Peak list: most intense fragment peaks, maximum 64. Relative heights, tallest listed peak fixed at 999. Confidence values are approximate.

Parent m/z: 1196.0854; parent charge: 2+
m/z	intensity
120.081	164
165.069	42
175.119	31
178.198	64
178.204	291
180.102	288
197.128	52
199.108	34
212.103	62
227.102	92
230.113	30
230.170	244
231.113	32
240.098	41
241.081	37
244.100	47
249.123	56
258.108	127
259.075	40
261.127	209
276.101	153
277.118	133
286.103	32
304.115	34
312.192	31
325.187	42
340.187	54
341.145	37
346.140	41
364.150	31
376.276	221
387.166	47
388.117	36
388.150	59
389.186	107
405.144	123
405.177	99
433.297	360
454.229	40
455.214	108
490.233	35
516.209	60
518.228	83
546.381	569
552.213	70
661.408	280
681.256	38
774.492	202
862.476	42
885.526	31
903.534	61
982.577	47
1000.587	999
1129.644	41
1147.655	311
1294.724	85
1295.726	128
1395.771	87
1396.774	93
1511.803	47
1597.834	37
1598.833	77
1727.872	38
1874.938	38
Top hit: IM[+15.9949]QEFESDTFFPEIDLGK[+229.1629]
Confidence: very high
Calculated monoisotopic mass: 2390.1555 Da | Mass error: +0.3 ppm | Matched intensity: 81% | Backbone bonds with an ion: 14 of 17 | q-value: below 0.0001 | Protein: Dihydrofolate reductase (Dhfr, P00375) | Location: 139-156 | Precursor neutral mass: 2390.156 Da | Order not shown by the fragments: I1-M2, F5-E6, S7-D8
Annotated peaks: {"1000.59": "y7", "546.38": "y3", "433.30": "y2", "1147.66": "y8", "661.41": "y4", "230.17": "whole tag", "376.28": "y1", "261.13": "b2", "774.49": "y5", "120.08": "F immonium", "276.10": "internal M[+15.9949]Q", "277.12": "internal EF", "1295.73": "y9 M+1", "258.11": "internal QE", "405.14": "internal M[+15.9949]QE", "455.21": "internal PEID", "389.19": "b3", "405.18": "internal QEF", "1396.77": "y10 M+1", "227.10": "internal PE", "1395.77": "y10", "1294.72": "y9", "518.23": "b4", "552.21": "internal M[+15.9949]QEF", "903.53": "y6", "249.12": "internal TF", "340.19": "internal PEI", "197.13": "b2-CH4SO", "982.58": "y7-H2O", "387.17": "internal QEF-H2O", "325.19": "b3-CH4SO", "346.14": "internal FES-H2O", "240.10": "internal QE-H2O", "1129.64": "y8-H2O", "454.23": "b4-CH4SO", "1597.83": "y12", "490.23": "a4", "199.11": "internal PE-CO", "304.12": "internal SDT", "231.11": "internal TF-H2O", "286.10": "internal SDT-H2O", "885.53": "y6-H2O", "364.15": "internal FES", "230.11": "internal QE-CO"}

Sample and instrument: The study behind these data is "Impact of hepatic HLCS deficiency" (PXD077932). The sample analysed here came from Mus musculus. Experimental condition: run type: fraction series; material: liver; genotype: Hlcs floxed; time: 24 h fasted; tmt mix: eGFP-injected control and iCre-injected Hlcs liver knockout; fraction: 15. For digestion, trypsin was used. Note that the data were acquired on Orbitrap Fusion Lumos with HCD fragmentation.